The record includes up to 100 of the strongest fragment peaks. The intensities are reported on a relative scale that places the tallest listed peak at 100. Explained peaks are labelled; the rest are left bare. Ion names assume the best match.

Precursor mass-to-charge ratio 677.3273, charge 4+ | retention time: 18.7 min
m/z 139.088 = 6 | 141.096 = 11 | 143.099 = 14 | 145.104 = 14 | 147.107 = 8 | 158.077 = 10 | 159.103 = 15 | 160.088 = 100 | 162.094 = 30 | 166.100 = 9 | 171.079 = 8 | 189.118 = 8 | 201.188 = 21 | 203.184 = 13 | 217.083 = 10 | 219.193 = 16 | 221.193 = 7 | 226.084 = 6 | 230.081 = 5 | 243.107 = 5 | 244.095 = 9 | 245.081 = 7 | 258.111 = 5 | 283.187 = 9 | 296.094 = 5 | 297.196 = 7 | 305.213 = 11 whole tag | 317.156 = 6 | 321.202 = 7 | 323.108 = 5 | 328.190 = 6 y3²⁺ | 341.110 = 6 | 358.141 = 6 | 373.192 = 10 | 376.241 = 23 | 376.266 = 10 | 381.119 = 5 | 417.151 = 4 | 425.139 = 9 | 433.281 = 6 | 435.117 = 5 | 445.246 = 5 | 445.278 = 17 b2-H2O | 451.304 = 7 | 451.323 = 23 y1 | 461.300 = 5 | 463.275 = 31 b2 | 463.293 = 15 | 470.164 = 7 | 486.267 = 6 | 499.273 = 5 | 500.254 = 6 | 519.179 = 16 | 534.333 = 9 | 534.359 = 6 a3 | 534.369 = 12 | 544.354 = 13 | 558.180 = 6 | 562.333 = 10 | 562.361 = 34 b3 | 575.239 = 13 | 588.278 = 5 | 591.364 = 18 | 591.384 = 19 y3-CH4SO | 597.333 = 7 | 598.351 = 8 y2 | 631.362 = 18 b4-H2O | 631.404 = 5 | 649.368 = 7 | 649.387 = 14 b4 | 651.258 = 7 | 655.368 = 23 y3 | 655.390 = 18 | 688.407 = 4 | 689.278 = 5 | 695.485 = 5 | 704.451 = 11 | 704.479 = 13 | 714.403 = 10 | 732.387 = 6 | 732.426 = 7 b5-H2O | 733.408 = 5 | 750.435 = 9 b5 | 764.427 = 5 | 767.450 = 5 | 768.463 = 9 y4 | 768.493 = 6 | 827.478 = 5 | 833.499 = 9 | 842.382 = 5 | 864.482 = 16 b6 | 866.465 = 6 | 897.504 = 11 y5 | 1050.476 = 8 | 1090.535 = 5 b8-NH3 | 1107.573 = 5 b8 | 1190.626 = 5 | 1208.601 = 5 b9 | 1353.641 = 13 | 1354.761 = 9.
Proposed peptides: {"[iTRAQ8plex]-ASVSTNQDTDENDQELGM[Oxidation]K[iTRAQ8plex]": "confident"}
Precursor error: -4.1 ppm | Share of listed intensity explained: 26% | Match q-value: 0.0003 | Protein: 182 kDa tankyrase-1-binding protein (Tnks1bp1, P58871) | Residues: 886-904 | Organism: Mus musculus | Precursor neutral mass: 2705.280 Da | Order taken from the database: A1-S2, Q7-D8, D10-Q14

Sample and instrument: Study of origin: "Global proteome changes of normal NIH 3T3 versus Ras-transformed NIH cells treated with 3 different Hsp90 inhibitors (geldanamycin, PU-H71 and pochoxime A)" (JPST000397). Taxonomy: Mus musculus. The sample: material: cultured fibroblast cells; time: 24 h treatment; medium: DMEM with 10% fetal bovine serum; mixed in run: normal NIH-3T3 and Ras-transformed NIH-3T3 cells treated with vehicle (DMSO), geldanamycin, PU-H71 or pochoxime A. The protease used was trypsin. Instrument = TripleTOF 5600.